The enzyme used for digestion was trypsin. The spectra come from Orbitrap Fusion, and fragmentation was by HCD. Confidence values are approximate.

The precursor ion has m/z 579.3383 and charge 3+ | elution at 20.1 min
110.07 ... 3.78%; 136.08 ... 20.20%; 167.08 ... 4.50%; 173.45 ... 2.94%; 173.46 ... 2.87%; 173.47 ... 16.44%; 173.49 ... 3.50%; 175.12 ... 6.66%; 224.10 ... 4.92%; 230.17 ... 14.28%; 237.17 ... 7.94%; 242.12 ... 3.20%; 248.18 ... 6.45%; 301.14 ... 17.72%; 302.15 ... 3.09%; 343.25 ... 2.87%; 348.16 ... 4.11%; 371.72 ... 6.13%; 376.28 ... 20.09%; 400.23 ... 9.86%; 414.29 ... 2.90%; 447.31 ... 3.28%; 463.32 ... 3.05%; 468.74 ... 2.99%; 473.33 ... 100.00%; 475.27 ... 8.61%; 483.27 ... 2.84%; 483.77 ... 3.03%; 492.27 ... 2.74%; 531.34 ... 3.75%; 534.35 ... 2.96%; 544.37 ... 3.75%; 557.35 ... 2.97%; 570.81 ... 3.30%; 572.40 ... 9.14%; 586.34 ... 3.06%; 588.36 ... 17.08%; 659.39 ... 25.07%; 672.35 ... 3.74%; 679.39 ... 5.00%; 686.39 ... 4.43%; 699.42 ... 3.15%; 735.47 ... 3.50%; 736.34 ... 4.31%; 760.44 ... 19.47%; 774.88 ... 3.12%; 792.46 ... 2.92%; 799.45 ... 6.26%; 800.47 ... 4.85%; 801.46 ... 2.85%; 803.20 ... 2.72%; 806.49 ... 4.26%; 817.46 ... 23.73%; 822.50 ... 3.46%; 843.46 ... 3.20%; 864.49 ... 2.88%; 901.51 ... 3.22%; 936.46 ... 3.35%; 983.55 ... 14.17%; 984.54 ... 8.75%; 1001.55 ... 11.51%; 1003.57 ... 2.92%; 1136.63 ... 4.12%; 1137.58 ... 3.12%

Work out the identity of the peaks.
- 136.08: imm(Y)
- 224.10: internal GPS-H2O
- 230.17: whole tag
- 237.17: y2++
- 242.12: internal GPS
- 348.16: internal PSY
- 376.28: y1+
- 473.33: y2+
- 475.27: b3+
- 572.40: y3+
- 588.36: b4+
- 659.39: b5+
- 735.47: y4+
- 760.44: b6+
- 799.45: b7-H2O+
- 817.46: b7+
- 822.50: y5+
- 983.55: b9-H2O+
- 1001.55: b9+

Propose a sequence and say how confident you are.
[TMT6plex]-SSALATGPSYVPK[TMT6plex]
ID confidence: 99%

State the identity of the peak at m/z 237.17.
The signal at m/z 237.17 corresponds to y2++, namely the last 2 residues (PK), charge 2+.

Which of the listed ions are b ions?
b3, b4, b5, b6, b7 and b9.